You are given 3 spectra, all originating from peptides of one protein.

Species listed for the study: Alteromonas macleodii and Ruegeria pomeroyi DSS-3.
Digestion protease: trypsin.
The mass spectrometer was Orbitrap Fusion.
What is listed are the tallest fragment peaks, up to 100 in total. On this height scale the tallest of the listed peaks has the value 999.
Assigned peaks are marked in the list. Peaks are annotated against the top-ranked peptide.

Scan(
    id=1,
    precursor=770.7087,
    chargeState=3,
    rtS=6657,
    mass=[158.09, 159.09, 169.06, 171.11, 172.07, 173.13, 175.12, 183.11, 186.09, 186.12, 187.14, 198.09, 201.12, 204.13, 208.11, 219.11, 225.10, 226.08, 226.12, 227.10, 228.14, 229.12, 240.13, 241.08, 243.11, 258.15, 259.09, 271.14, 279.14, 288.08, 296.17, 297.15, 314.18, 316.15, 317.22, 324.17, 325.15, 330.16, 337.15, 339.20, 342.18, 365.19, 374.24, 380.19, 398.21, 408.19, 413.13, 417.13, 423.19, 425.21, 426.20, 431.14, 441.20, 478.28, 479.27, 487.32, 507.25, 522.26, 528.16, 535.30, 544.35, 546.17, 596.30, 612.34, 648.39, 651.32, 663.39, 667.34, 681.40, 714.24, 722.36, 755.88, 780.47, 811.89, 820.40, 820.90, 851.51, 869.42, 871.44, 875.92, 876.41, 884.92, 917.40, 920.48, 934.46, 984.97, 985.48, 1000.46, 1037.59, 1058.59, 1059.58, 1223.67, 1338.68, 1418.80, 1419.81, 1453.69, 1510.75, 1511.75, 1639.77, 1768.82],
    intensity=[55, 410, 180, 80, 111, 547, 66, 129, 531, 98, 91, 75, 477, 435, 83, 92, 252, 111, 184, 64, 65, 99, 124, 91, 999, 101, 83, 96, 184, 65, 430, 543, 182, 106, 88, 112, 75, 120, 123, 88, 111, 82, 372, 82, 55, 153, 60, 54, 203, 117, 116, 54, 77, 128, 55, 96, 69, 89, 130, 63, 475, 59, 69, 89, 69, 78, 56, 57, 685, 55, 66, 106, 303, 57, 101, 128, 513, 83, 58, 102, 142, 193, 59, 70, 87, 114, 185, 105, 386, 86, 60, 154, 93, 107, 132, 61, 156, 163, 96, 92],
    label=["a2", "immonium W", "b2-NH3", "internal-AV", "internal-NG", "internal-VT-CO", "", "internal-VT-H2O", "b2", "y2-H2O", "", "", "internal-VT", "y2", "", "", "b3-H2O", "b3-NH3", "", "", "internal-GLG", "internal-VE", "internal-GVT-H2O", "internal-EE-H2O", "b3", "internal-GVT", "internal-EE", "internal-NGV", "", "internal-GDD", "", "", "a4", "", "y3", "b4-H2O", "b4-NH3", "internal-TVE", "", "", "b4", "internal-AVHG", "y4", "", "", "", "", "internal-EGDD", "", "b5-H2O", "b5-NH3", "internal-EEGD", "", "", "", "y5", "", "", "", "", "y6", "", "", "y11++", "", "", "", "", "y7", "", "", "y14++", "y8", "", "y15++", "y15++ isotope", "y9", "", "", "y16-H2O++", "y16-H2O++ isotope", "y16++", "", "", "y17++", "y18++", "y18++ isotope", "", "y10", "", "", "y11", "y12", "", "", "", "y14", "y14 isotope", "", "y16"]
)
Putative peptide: ANGVTVEEGDDWWAVHGLGIGK
Est. probability: 0.99

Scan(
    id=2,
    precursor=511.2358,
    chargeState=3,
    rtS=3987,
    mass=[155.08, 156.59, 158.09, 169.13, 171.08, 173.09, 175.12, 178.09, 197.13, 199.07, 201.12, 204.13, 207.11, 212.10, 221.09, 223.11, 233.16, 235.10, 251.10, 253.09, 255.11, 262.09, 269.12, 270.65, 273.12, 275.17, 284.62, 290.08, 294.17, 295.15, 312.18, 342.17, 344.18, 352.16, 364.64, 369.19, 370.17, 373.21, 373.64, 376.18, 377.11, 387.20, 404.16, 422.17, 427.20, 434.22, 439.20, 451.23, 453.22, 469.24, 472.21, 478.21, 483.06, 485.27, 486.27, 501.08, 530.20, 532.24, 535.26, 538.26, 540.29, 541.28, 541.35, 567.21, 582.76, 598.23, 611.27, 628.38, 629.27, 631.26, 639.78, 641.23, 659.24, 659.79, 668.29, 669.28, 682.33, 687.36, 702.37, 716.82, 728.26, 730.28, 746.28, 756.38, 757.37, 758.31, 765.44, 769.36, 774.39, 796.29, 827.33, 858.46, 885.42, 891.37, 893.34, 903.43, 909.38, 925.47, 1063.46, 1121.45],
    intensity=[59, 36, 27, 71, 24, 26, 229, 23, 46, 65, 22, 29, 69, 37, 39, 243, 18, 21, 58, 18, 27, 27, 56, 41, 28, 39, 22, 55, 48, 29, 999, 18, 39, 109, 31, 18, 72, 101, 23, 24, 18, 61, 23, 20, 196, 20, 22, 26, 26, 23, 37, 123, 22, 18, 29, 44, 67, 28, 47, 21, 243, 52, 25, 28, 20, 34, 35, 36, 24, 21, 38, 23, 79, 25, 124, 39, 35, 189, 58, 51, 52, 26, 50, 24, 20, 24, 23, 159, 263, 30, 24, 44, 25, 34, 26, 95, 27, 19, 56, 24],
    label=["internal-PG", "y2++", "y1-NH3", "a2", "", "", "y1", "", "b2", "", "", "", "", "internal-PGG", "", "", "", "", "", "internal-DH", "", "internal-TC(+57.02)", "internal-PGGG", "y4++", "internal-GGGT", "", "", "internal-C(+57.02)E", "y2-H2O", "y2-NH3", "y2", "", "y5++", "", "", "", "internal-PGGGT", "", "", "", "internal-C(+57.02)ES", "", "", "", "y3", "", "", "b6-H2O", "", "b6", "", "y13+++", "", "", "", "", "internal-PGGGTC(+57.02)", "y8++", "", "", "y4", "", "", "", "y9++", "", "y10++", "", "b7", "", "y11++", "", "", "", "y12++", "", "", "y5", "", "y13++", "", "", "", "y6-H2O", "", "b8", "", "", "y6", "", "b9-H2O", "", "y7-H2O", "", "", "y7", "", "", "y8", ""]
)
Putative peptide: VPGGGTC(+57.02)ESFLDHR
Est. probability: 0.99

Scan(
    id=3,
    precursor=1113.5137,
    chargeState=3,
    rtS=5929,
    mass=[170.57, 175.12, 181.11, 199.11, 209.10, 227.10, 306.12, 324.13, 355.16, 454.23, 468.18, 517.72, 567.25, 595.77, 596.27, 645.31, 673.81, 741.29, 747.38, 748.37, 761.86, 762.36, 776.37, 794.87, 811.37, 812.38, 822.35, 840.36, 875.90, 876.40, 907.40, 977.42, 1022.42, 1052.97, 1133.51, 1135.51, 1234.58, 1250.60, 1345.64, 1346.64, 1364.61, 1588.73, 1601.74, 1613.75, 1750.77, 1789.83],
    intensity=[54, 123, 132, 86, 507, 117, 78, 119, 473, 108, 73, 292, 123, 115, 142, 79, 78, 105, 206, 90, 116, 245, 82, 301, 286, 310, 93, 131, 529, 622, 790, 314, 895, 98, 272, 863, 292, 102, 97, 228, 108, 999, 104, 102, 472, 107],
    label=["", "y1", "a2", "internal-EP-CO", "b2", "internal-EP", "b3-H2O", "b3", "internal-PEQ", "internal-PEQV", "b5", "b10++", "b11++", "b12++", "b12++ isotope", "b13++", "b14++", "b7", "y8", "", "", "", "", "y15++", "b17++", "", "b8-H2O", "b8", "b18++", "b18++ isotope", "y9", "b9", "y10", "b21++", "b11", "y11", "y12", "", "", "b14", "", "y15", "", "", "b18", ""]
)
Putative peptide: HADGSWSVHGVGVGGFAEPEQVIDC(+57.02)GNSGTGVR
Est. probability: 0.99

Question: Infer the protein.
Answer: 3-phosphoshikimate 1-carboxyvinyltransferase (aroA, Q5LLK7, Ruegeria pomeroyi).

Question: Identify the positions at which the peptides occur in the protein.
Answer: HADGSWSVHGVGVGGFAEPEQVIDCGNSGTGVR (73-105), ANGVTVEEGDDWWAVHGLGIGK (368-389), VPGGGTCESFLDHR (390-403).

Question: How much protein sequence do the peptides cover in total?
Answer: The protein has 448 residues and they cover 69 of them (15%).